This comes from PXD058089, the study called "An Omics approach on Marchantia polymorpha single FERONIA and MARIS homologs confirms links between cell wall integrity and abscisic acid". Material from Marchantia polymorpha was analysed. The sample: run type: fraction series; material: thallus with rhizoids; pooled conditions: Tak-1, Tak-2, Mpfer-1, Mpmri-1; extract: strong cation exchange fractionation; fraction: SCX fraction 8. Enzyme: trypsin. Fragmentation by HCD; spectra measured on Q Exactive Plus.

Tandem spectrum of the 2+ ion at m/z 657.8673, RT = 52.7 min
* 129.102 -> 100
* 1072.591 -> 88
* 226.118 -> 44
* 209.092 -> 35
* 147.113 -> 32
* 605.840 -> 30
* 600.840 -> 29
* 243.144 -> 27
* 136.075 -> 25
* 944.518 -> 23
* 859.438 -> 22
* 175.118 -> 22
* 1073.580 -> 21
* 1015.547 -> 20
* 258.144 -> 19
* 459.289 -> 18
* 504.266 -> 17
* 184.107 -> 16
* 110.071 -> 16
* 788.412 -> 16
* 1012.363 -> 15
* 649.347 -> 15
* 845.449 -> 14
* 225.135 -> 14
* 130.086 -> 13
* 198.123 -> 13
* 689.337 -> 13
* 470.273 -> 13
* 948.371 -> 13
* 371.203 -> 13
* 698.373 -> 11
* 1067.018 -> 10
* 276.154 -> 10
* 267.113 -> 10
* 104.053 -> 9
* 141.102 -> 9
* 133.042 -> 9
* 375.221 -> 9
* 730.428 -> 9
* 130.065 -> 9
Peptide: NKGAVDLIEVEK
Assignment confidence: very high
PTMs: none; Elemental formula: C57H99N15O20; Theoretical neutral mass: 1313.7191 Da; Mass error: +0.7 ppm; Matched intensity: 59%; Observed mass: 1313.720 Da; Residues whose order the peaks leave open: G3-A4
Fragment ions:
* 129.102 -> 100 [y1-H2O]
* 1072.591 -> 88 [y10]
* 226.118 -> 44 [b2-NH3]
* 209.092 -> 35 [unassigned]
* 147.113 -> 32 [y1]
* 605.840 -> 30 [unassigned]
* 600.840 -> 29 [y11^2]
* 243.144 -> 27 [b2]
* 136.075 -> 25 [unassigned]
* 944.518 -> 23 [y8]
* 859.438 -> 22 [unassigned]
* 175.118 -> 22 [unassigned]
* 1073.580 -> 21 [unassigned]
* 1015.547 -> 20 [unassigned]
* 258.144 -> 19 [y2-H2O]
* 459.289 -> 18 [unassigned]
* 504.266 -> 17 [y4]
* 184.107 -> 16 [unassigned]
* 110.071 -> 16 [unassigned]
* 788.412 -> 16 [unassigned]
* 1012.363 -> 15 [unassigned]
* 649.347 -> 15 [prec-NH3^2]
* 845.449 -> 14 [y7]
* 225.135 -> 14 [b2-H2O]
* 130.086 -> 13 [y1-NH3]
* 198.123 -> 13 [unassigned]
* 689.337 -> 13 [unassigned]
* 470.273 -> 13 [b5]
* 948.371 -> 13 [unassigned]
* 371.203 -> 13 [b4]
* 698.373 -> 11 [b7]
* 1067.018 -> 10 [unassigned]
* 276.154 -> 10 [y2]
* 267.113 -> 10 [unassigned]
* 104.053 -> 9 [unassigned]
* 141.102 -> 9 [unassigned]
* 133.042 -> 9 [unassigned]
* 375.221 -> 9 [y3]
* 730.428 -> 9 [y6]
* 130.065 -> 9 [unassigned]